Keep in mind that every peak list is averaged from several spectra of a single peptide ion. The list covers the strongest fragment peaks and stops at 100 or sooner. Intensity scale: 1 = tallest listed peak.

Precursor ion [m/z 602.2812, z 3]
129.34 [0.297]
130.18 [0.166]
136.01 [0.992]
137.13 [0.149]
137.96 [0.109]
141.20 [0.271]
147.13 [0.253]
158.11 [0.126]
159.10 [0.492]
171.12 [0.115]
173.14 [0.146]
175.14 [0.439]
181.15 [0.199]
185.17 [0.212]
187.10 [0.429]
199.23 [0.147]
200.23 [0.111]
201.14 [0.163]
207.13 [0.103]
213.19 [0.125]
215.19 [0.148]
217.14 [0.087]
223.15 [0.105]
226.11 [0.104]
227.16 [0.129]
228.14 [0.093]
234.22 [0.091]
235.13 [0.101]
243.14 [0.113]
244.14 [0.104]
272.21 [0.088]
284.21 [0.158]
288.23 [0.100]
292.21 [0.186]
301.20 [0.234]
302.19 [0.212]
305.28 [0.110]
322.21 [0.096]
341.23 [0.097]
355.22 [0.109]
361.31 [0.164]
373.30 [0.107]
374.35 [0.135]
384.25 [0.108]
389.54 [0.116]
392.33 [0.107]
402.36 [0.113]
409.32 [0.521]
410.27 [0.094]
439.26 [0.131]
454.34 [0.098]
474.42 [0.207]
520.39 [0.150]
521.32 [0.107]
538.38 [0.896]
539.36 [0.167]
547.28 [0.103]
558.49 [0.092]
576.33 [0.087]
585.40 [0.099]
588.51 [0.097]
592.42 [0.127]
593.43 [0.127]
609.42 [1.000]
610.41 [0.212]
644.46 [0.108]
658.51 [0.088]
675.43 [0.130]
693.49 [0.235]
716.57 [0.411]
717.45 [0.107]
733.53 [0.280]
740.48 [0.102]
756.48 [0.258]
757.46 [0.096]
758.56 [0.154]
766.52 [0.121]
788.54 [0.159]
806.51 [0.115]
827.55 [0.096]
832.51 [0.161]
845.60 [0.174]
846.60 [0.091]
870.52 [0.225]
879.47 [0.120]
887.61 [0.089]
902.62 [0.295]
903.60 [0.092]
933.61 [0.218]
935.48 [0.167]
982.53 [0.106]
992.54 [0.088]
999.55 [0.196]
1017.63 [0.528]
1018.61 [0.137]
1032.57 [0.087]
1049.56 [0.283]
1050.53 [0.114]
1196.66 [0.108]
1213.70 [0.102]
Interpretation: YQYHTIENFAESFR
Estimated confidence: 99%
Matched intensity: 38% | Bond coverage: 11 of 13 | Stretches of unproven order: Y1-Q2, Y3-H4
What each peak is: 609.42 = y5; 136.01 = Y immonium; 538.38 = y4; 409.32 = y3; 175.14 = y1; 1049.56 = b8; 756.48 = y6; 693.49 = b5; 870.52 = y7; 610.41 = y5 M+1; 999.55 = y8; 292.21 = b2; 539.36 = y4 M+1; 935.48 = b7; 520.39 = y4-H2O; 675.43 = b5-H2O; 592.42 = b4 or y5-NH3; 806.51 = b6; 1050.53 = b8 M+1; 305.28 = y2-NH3 or y5++; 1196.66 = b9; 392.33 = y3-NH3; 1213.70 = y10; 322.21 = y2; 410.27 = y3 M+1

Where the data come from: The biological source of the sample is Zea mays. Tandem mass spectra were obtained by HCD. The fragment scans are low resolution (about ±0.5 m/z).